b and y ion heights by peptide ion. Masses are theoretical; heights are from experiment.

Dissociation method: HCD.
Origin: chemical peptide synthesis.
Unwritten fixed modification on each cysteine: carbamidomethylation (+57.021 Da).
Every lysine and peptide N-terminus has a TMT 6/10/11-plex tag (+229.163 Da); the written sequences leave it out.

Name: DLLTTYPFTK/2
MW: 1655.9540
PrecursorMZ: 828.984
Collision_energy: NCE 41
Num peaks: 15
345.1971 88 b1
376.2757 31 y1
458.2812 67 b2
477.3234 28 y2
571.3653 52 b3
624.3918 10 y3
672.4130 30 b4
721.4446 100 y4
773.4606 30 b5
884.5079 20 y5
936.5240 12 b6
985.5556 10 y6
1086.6033 9 y7
1199.6874 3 y8
1312.7714 2 y9

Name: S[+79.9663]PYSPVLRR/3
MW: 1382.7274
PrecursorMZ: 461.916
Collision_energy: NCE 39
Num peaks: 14
175.1190 100 y1
222.6557 5 y3 2+
320.7163 57 y5 2+
331.2201 5 y2
364.2323 26 y6 2+
397.1686 42 b1
444.3041 18 y3
445.7640 8 y7 2+
494.2903 53 y8 2+
543.3726 9 y4
640.4253 24 y5
657.2847 11 b3
727.4573 12 y6
890.5207 5 y7

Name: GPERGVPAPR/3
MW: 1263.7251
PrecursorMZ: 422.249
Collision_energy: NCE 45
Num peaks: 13
175.1190 100 y1
272.1717 37 y2
287.1917 42 b1
335.1977 13 b4 2+
343.2088 11 y3
363.7084 16 b5 2+
384.2444 4 b2
413.2426 12 b6 2+
440.2616 50 y4
461.7690 7 b7 2+
513.2870 23 b3
539.3300 4 y5
596.3515 14 y6

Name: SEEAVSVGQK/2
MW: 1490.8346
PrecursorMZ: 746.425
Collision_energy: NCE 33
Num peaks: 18
317.2022 25 b1
376.2757 54 y1
446.2448 41 b2
504.3343 14 y2
561.3558 80 y3
575.2874 52 b3
646.3245 59 b4
660.4242 26 y4
745.3929 80 b5
747.4562 100 y5
832.4250 35 b6
846.5247 27 y6
917.5618 27 y7
931.4934 22 b7
988.5148 8 b8
1046.6044 18 y8
1116.5735 10 b9
1175.6470 9 y9

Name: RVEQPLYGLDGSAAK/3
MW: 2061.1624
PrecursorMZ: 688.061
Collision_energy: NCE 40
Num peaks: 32
193.6393 7 b1 2+
243.1735 1 b2 2+
307.6948 30 b3 2+
371.7241 49 b4 2+
376.2757 49 y1
386.2713 8 b1
420.2505 100 b5 2+
447.3128 53 y2
476.7925 53 b6 2+
485.3397 2 b2
518.3500 33 y3
558.3242 20 b7 2+
586.8349 34 b8 2+
605.3820 17 y4
614.3823 26 b3
643.3770 4 b9 2+
662.4034 55 y5
700.8904 14 b10 2+
729.4011 3 b11 2+
742.4409 30 b4
772.9172 2 b12 2+
777.4304 37 y6
839.4937 5 b5
890.5145 6 y7
947.5359 19 y8
952.5778 16 b6
1110.5992 8 y9
1115.6411 4 b7
1172.6625 12 b8
1223.6833 1 y10
1320.7361 1 y11
1400.7736 2 b10

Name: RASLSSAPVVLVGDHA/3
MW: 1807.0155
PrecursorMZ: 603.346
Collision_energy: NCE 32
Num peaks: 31
193.6393 1 b1 2+
227.1139 42 y2
272.6739 1 b3 2+
342.1408 8 y3
372.7319 5 b5 2+
399.1623 27 y4
416.2479 21 b6 2+
451.7665 55 b7 2+
453.7558 20 y9 2+
489.2744 1 y10 2+
498.2307 25 y5
500.2929 30 b8 2+
549.8271 71 b9 2+
599.3613 100 b10 2+
611.3148 25 y6
655.9033 65 b11 2+
657.4245 1 b4
705.4375 16 b12 2+
710.3832 28 y7
733.9482 9 b13 2+
744.4565 2 b5
791.4617 71 b14 2+
809.4516 9 y8
831.4886 8 b6
902.5257 31 b7
906.5043 21 y9
977.5414 2 y10
1064.5735 1 y11
1098.6469 9 b9
1197.7153 7 b10
1310.7993 2 b11

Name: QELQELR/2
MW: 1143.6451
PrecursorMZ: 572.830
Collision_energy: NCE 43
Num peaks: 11
175.1190 100 y1
288.2030 78 y2
358.2288 31 b1
417.2456 5 y3
487.2714 66 b2
545.3042 5 y4
600.3555 48 b3
658.3882 16 y5
728.4140 35 b4
787.4308 13 y6
857.4566 23 b5

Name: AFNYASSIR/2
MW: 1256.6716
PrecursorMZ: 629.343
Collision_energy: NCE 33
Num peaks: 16
175.1190 100 y1
288.2030 10 y2
301.2073 54 b1
375.2350 5 y3
448.2757 17 b2
462.2671 7 y4
533.3042 11 y5
562.3187 36 b3
696.3675 11 y6
725.3820 36 b4
796.4191 29 b5
810.4105 16 y7
883.4511 22 b6
957.4789 31 y8
970.4832 31 b7
1083.5673 11 b8